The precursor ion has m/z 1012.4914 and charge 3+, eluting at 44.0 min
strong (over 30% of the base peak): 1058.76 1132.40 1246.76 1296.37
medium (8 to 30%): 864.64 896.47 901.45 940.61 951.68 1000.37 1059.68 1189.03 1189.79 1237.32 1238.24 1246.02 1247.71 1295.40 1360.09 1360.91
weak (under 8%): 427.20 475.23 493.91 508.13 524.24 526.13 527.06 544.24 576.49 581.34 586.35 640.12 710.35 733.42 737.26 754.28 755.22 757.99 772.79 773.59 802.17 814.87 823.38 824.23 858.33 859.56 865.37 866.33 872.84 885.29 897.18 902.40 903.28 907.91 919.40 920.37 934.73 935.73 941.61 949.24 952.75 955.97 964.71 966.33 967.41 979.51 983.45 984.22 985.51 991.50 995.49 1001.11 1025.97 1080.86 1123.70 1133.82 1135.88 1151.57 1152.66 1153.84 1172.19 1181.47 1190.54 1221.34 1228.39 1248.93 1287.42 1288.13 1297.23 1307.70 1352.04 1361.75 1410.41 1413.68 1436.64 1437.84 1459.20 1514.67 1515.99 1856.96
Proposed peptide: unknown
Observed mass: 3034.452 Da

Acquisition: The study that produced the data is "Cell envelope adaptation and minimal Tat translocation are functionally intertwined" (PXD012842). The material is from Bacillus subtilis subsp. subtilis. Proteins were digested with trypsin. Mass spectrometer LTQ Orbitrap, fragmentation CID. The fragment scans are low resolution (about ±0.5 m/z).